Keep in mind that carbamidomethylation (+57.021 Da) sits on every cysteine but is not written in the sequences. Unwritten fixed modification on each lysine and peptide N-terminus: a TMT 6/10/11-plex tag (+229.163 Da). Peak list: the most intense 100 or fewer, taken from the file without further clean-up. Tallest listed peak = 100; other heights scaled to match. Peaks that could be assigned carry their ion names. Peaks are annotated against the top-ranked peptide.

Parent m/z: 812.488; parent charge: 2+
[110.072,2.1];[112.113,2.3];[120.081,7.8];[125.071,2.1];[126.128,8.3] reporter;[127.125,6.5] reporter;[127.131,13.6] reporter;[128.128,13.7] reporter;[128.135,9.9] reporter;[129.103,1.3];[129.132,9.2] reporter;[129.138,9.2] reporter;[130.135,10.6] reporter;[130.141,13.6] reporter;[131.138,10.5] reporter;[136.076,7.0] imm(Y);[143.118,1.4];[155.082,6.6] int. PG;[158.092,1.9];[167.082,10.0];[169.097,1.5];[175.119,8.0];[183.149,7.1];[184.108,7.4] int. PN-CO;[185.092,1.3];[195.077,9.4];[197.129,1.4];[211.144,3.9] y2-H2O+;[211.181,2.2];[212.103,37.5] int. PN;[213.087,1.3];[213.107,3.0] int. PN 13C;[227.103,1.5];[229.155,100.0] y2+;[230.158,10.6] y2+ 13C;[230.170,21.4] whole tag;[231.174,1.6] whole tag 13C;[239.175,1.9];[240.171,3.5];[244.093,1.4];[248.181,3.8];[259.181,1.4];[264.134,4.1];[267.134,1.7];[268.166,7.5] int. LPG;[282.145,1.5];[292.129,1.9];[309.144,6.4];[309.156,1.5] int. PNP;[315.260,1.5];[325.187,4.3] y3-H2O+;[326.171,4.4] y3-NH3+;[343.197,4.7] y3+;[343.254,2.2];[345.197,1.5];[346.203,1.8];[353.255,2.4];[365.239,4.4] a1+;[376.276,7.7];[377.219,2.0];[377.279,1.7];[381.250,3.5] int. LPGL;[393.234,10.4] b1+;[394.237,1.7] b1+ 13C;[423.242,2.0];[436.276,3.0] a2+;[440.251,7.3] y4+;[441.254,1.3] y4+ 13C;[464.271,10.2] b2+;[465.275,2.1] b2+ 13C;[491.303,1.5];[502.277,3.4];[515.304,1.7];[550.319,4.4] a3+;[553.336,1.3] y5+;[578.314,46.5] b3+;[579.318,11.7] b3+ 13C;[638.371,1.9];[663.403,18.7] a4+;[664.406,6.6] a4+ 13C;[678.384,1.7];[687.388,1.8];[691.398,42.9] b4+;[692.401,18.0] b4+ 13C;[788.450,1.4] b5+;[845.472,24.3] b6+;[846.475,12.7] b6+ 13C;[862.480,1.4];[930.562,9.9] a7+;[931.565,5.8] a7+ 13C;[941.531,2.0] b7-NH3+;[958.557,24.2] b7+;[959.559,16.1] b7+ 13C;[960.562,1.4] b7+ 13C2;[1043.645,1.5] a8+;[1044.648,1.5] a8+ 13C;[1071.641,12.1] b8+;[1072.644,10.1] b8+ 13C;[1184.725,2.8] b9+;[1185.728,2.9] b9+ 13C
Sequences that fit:
1. YANLPGLLLPNPI - high
Modifications: only the fixed ones | Molecular formula: C75[13C]4H127N16[15N]O19 | Calculated mass: 1622.9599 Da | Measured neutral mass: 1622.961 Da | Order not shown by the fragments: P12-I13

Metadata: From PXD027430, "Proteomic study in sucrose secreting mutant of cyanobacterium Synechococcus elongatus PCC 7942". Sample from Synechococcus elongatus PCC 7942 = FACHB-805. Recorded for this sample: strain: PCC 7942. Protease: trypsin. Run on Q Exactive HF.